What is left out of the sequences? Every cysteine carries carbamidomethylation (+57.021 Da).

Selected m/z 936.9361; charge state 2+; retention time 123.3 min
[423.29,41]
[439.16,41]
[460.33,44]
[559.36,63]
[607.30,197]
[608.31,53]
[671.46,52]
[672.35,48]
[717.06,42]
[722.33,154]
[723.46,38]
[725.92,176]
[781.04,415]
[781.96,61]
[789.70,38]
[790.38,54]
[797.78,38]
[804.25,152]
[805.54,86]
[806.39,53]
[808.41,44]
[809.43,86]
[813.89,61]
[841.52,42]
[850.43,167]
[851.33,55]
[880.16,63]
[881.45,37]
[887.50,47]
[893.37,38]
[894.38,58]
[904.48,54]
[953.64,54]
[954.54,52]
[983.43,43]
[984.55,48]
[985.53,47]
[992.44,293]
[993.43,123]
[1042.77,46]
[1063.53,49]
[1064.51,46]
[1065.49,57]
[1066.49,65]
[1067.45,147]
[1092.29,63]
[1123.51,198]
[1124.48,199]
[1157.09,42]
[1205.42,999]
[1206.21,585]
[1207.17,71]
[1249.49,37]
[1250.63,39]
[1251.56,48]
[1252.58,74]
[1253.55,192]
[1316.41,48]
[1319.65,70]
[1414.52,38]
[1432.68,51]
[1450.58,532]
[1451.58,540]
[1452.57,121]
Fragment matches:
1451.58	y12 iso1
1450.58	y12
781.04	y13-18^2+
992.44	y8
1123.51	y9
607.30	y4
725.92	y12^2+
850.43	y6
722.33	y5
993.43	y8 iso1
1252.58	y10
851.33	y6 iso1
904.48	y7-17
608.31	y4 iso1
1432.68	y12-18
460.33	y3
423.29	b3
723.46	y5 iso1
1249.49	b11-17
881.45	b7
Match: FFQPTEMAAQDFFQR(+10) (confidence 0.99)
Modifications: a heavy SILAC label on R15
Calculated mass: 1871.8540 Da
Precursor error: +1.9 ppm
Bonds covered: 8 of 14
Organism: Homo sapiens
Precursor neutral mass: 1871.858 Da

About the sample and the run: Biological source: Homo sapiens. Sample details: strain: RPE-1; material: cell lysate; extract: GFP nanotrap immunoprecipitation; silac channels: GFP (light), GFP-SNX3 (medium), GFP-SNX12 (heavy). Proteins were proteolysed with trypsin. How were the spectra acquired? On LTQ Orbitrap Velos, using CID. MS2 resolution: low (0.5 m/z tolerance).